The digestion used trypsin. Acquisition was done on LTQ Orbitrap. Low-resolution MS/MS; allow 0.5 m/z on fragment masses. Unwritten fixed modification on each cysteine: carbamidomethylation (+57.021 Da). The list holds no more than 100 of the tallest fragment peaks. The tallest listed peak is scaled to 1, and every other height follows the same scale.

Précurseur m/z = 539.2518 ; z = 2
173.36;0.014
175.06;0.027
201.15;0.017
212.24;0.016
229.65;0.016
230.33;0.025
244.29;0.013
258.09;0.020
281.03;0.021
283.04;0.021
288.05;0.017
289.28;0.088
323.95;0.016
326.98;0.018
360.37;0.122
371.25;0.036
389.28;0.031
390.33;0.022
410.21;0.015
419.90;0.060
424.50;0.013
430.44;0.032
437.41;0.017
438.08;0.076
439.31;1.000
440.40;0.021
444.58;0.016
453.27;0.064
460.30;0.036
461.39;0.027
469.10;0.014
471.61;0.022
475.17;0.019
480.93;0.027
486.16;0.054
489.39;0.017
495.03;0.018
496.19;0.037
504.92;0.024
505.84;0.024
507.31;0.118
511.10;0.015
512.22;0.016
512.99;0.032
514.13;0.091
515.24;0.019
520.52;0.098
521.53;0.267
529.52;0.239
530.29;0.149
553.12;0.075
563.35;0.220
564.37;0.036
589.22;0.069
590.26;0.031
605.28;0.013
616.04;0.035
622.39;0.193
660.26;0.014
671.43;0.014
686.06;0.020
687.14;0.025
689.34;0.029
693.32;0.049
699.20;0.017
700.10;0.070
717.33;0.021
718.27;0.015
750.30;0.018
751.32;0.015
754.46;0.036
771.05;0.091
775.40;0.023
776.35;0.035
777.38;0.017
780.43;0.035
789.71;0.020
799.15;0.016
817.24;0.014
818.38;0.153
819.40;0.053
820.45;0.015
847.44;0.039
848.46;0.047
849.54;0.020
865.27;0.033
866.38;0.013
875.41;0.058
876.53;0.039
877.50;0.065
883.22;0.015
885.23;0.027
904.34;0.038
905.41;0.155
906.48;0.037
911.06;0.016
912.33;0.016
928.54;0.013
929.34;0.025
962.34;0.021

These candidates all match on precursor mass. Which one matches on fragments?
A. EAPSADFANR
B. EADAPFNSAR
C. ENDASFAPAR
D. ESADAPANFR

Choice A (EAPSADFANR). Count the b and y ions that match: 14 for A, 5 for B, 6 for C and 4 for D.

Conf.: 99%
Peak identities:
289.28	y(2)
360.37	y(3)
439.31	y(8)++
507.31	y(4)
622.39	y(5)
693.32	y(6)
780.43	y(7)
877.50	y(8)